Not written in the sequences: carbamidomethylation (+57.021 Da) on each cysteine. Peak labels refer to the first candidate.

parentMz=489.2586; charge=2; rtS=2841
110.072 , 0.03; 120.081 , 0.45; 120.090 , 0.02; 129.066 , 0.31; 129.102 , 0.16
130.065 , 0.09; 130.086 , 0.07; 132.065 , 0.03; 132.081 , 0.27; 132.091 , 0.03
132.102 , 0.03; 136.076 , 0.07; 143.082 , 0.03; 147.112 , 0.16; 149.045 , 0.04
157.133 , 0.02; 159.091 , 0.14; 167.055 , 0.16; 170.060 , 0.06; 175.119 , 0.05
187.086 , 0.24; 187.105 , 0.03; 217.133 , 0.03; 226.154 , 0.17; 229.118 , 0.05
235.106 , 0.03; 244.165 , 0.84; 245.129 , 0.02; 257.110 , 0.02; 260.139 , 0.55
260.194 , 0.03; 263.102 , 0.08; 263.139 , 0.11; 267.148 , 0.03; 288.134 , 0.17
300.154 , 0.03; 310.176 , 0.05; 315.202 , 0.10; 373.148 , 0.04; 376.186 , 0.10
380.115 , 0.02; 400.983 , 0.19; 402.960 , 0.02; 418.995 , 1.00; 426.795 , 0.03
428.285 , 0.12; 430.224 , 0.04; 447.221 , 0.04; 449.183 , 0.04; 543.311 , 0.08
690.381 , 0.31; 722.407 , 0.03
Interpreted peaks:
  120.081 imm F
  129.102 y1-18
  130.086 y1-17
  147.112 y1
  159.091 imm W
  226.154 y2-18
  229.118 internal DL
  235.106 internal FD-28
  244.165 y2
  260.139 a2
  263.102 internal FD
  288.134 b2
  300.154 internal DLA
  315.202 y3
  376.186 internal FDL
  428.285 y4
  430.224 y7-17^2
  447.221 internal FDLA
  449.183 internal WFD
  543.311 y5
  690.381 y6
Possible sequences:
1. TWFDLAPK [very high]
PTMs: none | Molecular formula: C48H68N10O12 | Monoisotopic mass: 976.5018 Da | Mass error: +0.8 ppm | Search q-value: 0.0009 | Neutral mass: 976.503 Da

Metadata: Proteins were subjected to digestion with trypsin. Tandem mass spectra were obtained on Q Exactive by means of HCD fragmentation.